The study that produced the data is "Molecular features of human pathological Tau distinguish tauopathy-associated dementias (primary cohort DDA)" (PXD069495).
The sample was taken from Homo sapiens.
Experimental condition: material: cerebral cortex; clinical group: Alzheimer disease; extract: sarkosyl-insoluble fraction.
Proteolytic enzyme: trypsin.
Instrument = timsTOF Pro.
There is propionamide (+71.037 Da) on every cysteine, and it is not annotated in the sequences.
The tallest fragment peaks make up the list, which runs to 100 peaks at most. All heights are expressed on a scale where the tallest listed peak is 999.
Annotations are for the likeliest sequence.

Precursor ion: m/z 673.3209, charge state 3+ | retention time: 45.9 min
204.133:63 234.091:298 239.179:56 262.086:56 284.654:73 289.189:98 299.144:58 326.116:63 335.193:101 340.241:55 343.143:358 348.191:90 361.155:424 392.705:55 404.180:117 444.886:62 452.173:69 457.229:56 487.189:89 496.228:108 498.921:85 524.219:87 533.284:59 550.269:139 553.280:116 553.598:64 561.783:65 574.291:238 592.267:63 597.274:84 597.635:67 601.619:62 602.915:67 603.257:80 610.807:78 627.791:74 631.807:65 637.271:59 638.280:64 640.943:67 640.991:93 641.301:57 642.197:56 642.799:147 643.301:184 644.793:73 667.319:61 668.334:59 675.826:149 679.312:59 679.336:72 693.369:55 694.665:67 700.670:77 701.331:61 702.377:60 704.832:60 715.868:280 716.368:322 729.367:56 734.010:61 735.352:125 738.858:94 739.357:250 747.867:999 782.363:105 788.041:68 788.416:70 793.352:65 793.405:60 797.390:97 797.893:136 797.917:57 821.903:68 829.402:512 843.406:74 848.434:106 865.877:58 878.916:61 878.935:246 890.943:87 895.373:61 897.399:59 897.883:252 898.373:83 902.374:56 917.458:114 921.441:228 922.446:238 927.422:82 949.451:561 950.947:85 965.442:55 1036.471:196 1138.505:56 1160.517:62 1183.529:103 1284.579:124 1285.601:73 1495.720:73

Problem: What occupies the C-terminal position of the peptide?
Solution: Lysine, i.e. K.

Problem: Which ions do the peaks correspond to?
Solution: 289.189 (y3 +AAK), 550.269 (y5 +NM[+15.9949]), 679.312 (y6 +E), 793.352 (y7 +N), 921.441 (y8 +K), 1036.471 (y9 +D), 1183.529 (y10 +F), 592.267 (y10 2+), 1284.579 (y11 +T), 642.799 (y11 2+), 747.867 (y13 2+ +PL), 829.402 (y14 2+ +Y), 878.935 (y15 2+ +V), 922.446 (y16 2+ +S), 262.086 (b2 +CS), 361.155 (b3 +V), 524.219 (b4 +Y), 715.868 (y13-CH4SO 2+), 738.858 (y13-H2O 2+), 739.357 (y13-NH3 2+), 343.143 (b3-H2O), 603.257 (b5-H2O), 927.422 (b16-H2O 2+), 234.091 (a2), 667.319 (p-H2O 3+), 574.291 (int PLTFD), 643.301 (y11 2+ isotope), 716.368 (y13-CH4SO 2+ isotope)

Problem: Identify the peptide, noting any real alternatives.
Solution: CSVYPLTFDKNENM[+15.9949]AAK (prob. 99%)

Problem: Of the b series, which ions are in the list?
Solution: b2, b3 and b4.

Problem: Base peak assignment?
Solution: At m/z 747.867: y13 2+, corresponding to the last 13 residues (PLTFDKNENMAAK), charge 2+.